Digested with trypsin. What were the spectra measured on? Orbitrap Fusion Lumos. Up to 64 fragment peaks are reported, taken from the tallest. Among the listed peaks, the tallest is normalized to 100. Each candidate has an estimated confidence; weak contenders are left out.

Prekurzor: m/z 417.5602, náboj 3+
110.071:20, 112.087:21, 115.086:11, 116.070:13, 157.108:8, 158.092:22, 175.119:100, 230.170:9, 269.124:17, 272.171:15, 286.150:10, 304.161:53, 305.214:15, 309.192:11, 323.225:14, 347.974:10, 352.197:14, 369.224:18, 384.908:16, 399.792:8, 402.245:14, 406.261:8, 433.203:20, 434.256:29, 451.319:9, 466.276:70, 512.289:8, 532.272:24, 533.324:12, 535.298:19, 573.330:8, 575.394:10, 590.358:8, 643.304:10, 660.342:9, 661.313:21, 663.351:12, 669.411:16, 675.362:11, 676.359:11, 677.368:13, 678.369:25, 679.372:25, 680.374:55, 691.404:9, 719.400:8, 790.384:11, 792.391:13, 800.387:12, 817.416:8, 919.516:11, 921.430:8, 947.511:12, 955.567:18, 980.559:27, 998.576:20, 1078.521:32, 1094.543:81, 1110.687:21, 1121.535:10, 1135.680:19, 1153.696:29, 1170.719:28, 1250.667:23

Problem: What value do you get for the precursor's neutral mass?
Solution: Result 1249.659 Da; calc: (m/z − 1.00728) × 3.

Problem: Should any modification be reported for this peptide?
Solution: Yes; a TMTpro tag on the N-terminus.

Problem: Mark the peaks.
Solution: 112.087 [Imm-R-NH3] | 157.108 [y1-H2O] | 158.092 [y1-NH3] | 175.119 [y1] | 286.150 [y2-H2O] | 304.161 [y2] | 305.214 [intact tag] | 406.261 [a1] | 433.203 [y3] | 434.256 [b1] | 532.272 [y4] | 573.330 [b2-NH3] | 590.358 [b2] | 643.304 [y5-H2O] | 661.313 [y5] | 691.404 [a3] | 719.400 [b3] | 800.387 [y6-NH3] | 817.416 [y6] | 919.516 [a5] | 947.511 [b5] | 1250.667 [p]

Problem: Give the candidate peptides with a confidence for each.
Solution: [+304.2071]-EREVEER
Est. probability: 99%
Also possible: none

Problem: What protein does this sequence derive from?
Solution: Eukaryotic translation initiation factor 4B (Eif4b, Q8BGD9), residues 373 to 379.

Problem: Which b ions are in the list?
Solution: b1, b2, b3 and b5.

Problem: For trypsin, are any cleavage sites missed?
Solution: Count: 1. Location: after R2.

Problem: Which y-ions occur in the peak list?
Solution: y1, y2, y3, y4, y5 and y6.